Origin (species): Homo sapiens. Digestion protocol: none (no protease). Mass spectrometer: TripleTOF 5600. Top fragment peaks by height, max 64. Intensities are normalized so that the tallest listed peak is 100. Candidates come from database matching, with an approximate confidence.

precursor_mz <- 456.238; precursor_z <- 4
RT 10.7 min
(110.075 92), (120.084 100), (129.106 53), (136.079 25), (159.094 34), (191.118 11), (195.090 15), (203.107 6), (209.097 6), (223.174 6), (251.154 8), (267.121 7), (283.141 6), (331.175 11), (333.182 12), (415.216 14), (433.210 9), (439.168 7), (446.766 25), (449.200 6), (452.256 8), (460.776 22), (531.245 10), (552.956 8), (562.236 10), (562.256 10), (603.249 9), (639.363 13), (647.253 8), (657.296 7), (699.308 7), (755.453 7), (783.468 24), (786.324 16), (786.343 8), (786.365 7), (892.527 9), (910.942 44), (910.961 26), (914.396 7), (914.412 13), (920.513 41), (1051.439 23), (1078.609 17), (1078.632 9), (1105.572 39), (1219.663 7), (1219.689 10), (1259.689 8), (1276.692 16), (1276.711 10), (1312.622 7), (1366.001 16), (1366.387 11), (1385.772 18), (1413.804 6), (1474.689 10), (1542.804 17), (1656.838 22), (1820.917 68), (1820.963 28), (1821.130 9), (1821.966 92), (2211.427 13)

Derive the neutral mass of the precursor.
Applying (m/z − 1.00728) × 4 yields 1820.923 Da.

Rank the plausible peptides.
1. RKRNVEHWIGHENF | 0.99

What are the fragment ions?
y5 603.249, b6 783.468, b7 920.513, b7^2 460.776, b9 1219.689, b10 1276.711, b11 1413.804, b12 1542.804, b13 1656.838, b13^3 552.956, y6-17 699.308, b7-17^2 452.256, b10-17 1259.689, a7 892.527, a11 1385.772, imm(F) 120.084, imm(W) 159.094

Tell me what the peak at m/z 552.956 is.
m/z: 552.956 | Ion: b13^3 | Description: the first 13 residues (RKRNVEHWIGHEN), charge 3+